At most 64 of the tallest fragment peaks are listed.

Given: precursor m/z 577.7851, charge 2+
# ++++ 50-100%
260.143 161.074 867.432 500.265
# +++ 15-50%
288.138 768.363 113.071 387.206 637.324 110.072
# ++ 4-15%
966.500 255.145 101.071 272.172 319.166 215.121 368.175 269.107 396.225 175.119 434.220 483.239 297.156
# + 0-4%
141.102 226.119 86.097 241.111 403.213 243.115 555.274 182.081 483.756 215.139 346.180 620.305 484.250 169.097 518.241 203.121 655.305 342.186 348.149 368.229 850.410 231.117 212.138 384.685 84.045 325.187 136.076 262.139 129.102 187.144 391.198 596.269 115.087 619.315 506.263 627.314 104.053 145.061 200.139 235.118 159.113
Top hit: [Carbamidomethyl]-MVVMHPMPR
Estimated confidence: moderate, 80%
Other candidates: M[Carbamidomethyl]VVMHPMPR (very weak, 10%)
Protein: Multifunctional protein CAD (CAD, P27708)
Location: 2179-2187
Labelled peaks for the first candidate: 104.053 is immonium M, 110.072 is immonium H, 161.074 is a(1), 175.119 is y(1), 203.121 is VM-CO internal, 231.117 is VM internal, 235.118 is HP internal, 241.111 is MH-CO internal, 255.145 is y(2)-NH3, 260.143 is a(2), 269.107 is MH internal, 272.172 is y(2), 288.138 is b(2), 319.166 is y(5)²⁺, 368.175 is VMH internal, 384.685 is y(6)²⁺, 387.206 is b(3), 403.213 is y(3), 434.220 is y(7)²⁺, 483.239 is y(4)-NH3, 483.756 is y(8)²⁺, 500.265 is y(4), 518.241 is b(4), 627.314 is a(5), 637.324 is y(5), 655.305 is b(5), 768.363 is y(6), 850.410 is y(7)-NH3, 867.432 is y(7), 966.500 is y(8)

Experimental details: Species sampled: Homo sapiens. Recorded for this sample: strain: HEK293T; material: cell lysate; genotype: overexpression of Flag-tagged CAD; treatment: HSV-1 infection. The proteins underwent trypsin digestion. The mass spectrometer used was Q Exactive, with HCD as the fragmentation method.